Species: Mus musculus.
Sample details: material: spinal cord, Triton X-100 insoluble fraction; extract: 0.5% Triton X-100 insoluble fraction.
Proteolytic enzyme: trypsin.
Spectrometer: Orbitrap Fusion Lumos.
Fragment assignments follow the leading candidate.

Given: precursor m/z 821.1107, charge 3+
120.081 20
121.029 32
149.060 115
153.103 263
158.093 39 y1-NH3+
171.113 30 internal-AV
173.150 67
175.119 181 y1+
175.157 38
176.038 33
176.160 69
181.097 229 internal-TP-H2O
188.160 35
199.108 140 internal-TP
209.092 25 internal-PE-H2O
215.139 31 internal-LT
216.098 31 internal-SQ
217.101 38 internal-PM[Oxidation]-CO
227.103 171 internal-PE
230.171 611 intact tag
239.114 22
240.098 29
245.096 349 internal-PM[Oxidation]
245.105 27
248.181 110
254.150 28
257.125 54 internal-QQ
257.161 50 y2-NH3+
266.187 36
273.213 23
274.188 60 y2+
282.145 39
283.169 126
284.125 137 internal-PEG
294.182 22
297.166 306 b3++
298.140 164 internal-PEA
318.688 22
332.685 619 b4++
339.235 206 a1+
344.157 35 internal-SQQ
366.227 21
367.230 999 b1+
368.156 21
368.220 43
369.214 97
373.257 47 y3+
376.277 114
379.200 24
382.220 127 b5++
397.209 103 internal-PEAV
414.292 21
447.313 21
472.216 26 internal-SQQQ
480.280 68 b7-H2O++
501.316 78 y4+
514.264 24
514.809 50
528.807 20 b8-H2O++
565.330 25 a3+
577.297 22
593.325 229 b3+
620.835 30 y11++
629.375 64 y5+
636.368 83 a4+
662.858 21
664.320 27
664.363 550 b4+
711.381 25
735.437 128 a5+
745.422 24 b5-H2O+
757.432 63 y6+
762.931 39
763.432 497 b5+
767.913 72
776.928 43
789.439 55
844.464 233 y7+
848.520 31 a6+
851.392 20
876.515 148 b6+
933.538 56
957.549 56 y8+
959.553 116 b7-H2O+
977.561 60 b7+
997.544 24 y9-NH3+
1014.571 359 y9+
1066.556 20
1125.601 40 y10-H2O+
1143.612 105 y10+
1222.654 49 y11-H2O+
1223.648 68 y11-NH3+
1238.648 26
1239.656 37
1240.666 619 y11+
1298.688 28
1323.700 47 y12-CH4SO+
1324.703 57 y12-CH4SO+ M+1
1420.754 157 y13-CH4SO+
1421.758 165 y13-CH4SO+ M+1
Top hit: [TMT6plex]-HPEAVLTPM[Oxidation]PEGLSQQQVVR - 99%
Mods: a TMT 6/10/11-plex tag on the N-terminus and oxidation on M9
Formula: C104[13C]4H178N29[15N]O33S
Calculated monoisotopic mass: 2460.2998 Da
Error: +4.3 ppm
Matched intensity: 81%
Backbone bonds with an ion: 17 of 19
From protein: Rho guanine nucleotide exchange factor 10 (Arhgef10, Q8C033)
Observed mass: 2460.310 Da